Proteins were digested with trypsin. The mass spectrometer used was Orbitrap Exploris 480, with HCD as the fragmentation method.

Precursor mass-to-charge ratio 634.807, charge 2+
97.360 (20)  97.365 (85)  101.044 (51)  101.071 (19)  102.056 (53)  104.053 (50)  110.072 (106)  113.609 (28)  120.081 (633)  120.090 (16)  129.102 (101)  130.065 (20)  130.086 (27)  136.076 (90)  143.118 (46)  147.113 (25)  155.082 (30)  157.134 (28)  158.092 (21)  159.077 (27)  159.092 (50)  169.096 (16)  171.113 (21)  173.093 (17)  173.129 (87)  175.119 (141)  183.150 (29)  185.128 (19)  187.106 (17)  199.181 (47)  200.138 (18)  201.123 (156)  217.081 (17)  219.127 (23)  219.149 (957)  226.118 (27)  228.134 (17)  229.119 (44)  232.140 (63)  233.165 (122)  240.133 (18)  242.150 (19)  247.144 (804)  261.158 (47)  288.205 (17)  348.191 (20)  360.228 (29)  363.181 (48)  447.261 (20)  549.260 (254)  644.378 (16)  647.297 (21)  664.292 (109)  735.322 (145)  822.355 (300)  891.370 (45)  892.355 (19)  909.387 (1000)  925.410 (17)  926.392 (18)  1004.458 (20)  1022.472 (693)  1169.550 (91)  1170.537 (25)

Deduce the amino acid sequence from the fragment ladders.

Given a precursor m/z of 634.807 and a charge of 2+, the neutral mass equals 1267.599 Da.

Beginning at water plus a proton (19.018), read the y ions from the C-terminus:
y1 175.119: +156.101 = R
y2 232.140: +57.021 = G
y3 363.181: +131.041 = M
y4 549.260: +186.079 = W
y5 664.292: +115.032 = D
y6 735.322: +71.030 = A
y7 822.355: +87.033 = S
y8 909.387: +87.032 = S
y9 1022.472: +113.085 = L/I
y10 1169.550: +147.078 = F
Mass difference, last y ion to MH+: 99.06 = V

Here is the b series, read from the N-terminus and starting from a proton (1.007):
b2 247.144: +246.137 = a gap that may be F + V (this step gives no order)
b3 360.228: +113.084 = L/I
b4 447.261: +87.033 = S

The spectrum matches VFISSADWMGR, whose calculated mass is 1267.602 Da. The ladders do not distinguish L from I.

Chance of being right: 99%
Peak identities: 175.119 (y1), 232.140 (y2), 363.181 (y3), 549.260 (y4), 664.292 (y5), 735.322 (y6), 822.355 (y7), 909.387 (y8), 1022.472 (y9), 1169.550 (y10), 247.144 (b2), 360.228 (b3), 447.261 (b4), 158.092 (y1-NH3), 891.370 (y8-H2O), 892.355 (y8-NH3), 1004.458 (y9-H2O), 219.149 (a2), 159.077 (internal SA), 173.129 (internal IS-CO), 201.123 (internal IS), 233.165 (internal FI-CO), 261.158 (internal FI), 348.191 (internal FIS), 104.053 (immonium M), 120.081 (immonium F), 159.092 (immonium W)